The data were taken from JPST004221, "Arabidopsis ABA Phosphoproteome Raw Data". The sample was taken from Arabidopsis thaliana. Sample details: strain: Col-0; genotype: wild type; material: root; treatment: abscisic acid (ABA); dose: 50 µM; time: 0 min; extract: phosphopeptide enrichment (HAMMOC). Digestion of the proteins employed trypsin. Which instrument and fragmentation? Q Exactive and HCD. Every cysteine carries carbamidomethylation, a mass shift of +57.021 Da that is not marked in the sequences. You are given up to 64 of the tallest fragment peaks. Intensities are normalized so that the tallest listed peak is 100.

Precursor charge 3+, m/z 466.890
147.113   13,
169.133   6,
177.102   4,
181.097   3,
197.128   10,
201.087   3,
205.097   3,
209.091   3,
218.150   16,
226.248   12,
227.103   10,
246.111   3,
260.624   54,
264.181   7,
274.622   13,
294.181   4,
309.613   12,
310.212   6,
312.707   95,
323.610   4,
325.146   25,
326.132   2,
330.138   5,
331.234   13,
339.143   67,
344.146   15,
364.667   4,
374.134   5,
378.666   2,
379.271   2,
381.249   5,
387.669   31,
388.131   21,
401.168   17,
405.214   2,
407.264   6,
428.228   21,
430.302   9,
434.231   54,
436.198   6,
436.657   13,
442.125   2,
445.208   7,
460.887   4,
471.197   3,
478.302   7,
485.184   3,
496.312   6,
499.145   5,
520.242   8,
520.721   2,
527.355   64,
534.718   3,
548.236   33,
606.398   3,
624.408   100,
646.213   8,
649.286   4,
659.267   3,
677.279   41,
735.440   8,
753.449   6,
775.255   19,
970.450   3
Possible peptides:
1. S(+79.97)HHGFEPPVIAK: 99%
Modified residues: phosphorylation on S1
Formula: C61H92N17O19P
Calculated mass: 1397.6493 Da
Cleavages seen: 9 of 11
Order not shown by the fragments: S1-H3
Ion assignments: 147.113 y1; 169.133 internal-PV-CO; 177.102 internal-GF-CO; 197.128 internal-PV; 201.087 b4-H3PO4²⁺; 205.097 internal-GF; 209.091 internal-EP-H2O; 218.150 y2; 227.103 internal-EP; 264.181 y5²⁺; 274.622 b5-H3PO4²⁺; 294.181 internal-PPV; 310.212 internal-PVI; 312.707 y6²⁺; 323.610 b5²⁺; 331.234 y3; 339.143 b6-H3PO4²⁺; 344.146 b3-H3PO4; 381.249 internal-PVIA; 387.669 b7-H3PO4²⁺; 388.131 b6²⁺; 401.168 b4-H3PO4; 407.264 internal-PPVI; 430.302 y4; 434.231 precursor-H3PO4³⁺; 436.198 b8-H3PO4²⁺; 436.657 b7²⁺; 442.125 b3; 460.887 precursor-H2O³⁺; 471.197 internal-HGFE; 478.302 internal-PPVIA; 485.184 b8²⁺; 499.145 b4; 527.355 y5; 534.718 b9²⁺; 548.236 b5-H3PO4; 624.408 y6; 646.213 b5; 677.279 b6-H3PO4; 735.440 y7-H2O; 753.449 y7; 775.255 b6; 970.450 b9-H3PO4